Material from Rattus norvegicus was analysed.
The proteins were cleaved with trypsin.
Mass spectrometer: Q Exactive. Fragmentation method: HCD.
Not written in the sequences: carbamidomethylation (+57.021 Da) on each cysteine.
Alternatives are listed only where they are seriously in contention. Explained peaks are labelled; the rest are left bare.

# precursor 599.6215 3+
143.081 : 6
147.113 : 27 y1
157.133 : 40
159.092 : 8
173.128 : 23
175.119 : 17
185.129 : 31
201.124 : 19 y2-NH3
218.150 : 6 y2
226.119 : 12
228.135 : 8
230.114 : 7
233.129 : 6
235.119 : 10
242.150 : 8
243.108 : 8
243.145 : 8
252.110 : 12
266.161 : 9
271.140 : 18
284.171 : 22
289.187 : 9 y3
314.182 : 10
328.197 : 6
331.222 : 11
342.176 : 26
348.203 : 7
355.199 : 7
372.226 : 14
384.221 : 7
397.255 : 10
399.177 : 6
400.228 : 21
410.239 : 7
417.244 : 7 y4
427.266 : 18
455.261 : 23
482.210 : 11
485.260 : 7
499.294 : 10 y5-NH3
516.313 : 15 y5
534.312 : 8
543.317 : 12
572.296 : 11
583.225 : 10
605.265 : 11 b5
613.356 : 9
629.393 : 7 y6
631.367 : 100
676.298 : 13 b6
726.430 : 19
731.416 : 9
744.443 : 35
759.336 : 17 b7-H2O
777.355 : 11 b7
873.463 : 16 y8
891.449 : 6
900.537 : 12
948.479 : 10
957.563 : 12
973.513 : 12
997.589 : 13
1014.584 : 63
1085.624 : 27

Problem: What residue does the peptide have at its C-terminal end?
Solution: Lysine, symbol K.

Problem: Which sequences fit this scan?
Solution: FGREDATM[Oxidation]EDIVQAAK
Est. probability: 99%

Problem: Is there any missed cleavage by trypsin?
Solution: Yes, 1: after R3.

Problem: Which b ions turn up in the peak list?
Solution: b5, b6 and b7.